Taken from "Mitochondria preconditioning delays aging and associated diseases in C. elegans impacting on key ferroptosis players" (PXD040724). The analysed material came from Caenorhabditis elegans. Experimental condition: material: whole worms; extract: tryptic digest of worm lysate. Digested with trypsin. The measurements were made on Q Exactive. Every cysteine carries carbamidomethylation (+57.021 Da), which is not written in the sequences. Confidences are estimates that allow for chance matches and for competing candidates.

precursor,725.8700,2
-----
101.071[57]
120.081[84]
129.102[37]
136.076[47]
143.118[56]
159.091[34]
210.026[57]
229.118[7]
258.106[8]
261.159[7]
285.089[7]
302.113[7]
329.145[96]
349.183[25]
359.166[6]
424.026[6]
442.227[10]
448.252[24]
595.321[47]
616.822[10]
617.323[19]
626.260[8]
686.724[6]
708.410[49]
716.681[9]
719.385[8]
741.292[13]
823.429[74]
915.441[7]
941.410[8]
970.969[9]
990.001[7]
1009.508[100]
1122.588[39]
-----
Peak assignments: 349.183 y3; 448.252 y4; 595.321 y5; 708.410 y6; 823.429 y7; 1009.508 y8; 1122.588 y9; 329.145 b3; 442.227 b4; 616.822 y10-H2O^2; 617.323 y10-NH3^2; 229.118 internal DL; 258.106 internal EQ; 261.159 internal LF; 302.113 internal WD; 101.071 imm. Q; 120.081 imm. F; 159.091 imm. W
Candidate peptides:
#1 AEQLWDLFVSSR [confident, 99%]
Mods: none | Theoretical neutral mass: 1449.7252 Da | Precursor error: +0.2 ppm | Intensity explained: 70% | Bond coverage: 7 of 11 | Protein: GM2 Activator Protein family member (gmap-1, G5ECE7) | Location: 185-196 | Organism: Caenorhabditis elegans